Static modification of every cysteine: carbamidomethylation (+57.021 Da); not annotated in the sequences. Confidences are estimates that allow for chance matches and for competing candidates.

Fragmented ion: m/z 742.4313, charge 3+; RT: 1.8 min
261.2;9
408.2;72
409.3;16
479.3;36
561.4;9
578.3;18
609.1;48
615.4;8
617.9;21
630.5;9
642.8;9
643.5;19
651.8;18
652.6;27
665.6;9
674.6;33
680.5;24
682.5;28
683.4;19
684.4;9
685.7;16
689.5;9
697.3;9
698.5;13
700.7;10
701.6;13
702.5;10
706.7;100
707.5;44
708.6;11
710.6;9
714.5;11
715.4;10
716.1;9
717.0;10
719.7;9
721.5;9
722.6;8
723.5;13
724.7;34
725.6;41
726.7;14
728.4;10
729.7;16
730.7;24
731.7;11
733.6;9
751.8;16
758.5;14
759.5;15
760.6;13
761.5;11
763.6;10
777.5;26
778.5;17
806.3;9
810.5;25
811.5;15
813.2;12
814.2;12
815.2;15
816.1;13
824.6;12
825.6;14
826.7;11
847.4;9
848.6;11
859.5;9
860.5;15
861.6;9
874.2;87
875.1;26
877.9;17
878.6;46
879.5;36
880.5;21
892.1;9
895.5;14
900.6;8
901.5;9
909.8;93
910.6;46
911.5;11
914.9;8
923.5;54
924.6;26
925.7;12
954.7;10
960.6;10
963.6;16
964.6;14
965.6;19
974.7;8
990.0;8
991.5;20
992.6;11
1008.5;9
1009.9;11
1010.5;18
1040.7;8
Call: TPLLSAVGALPTLLTAQVAFNK
Posterior probability: 0.99
PTMs: none
Molecular formula: C103H173N25O29
Error: -5.0 ppm
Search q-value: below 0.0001
Marked peaks: b19 2+ = 909.8, b18 2+ = 874.2, y3 = 408.2, b10 = 923.5, b13-H2O 2+ = 609.1, y8 = 878.6, y4 = 479.3, b14 2+ = 674.6, b7 = 682.5, b10 isotope = 924.6, y7 = 777.5, b9 = 810.5, b13 2+ = 617.9, y9 = 991.5, y5 = 578.3, y3 isotope = 409.3, y8-H2O = 860.5, b9 isotope = 811.5, b17 2+ = 824.6, y9 isotope = 992.6, y2 = 261.2, y8-H2O isotope = 861.6, b12 2+ or y5-NH3 = 561.4, b8-H2O = 721.5

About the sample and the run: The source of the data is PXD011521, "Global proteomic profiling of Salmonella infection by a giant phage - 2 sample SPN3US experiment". Proteolysis was carried out with trypsin. Instrument of acquisition: LTQ Orbitrap Velos. Low-resolution MS/MS; allow 0.5 m/z on fragment masses.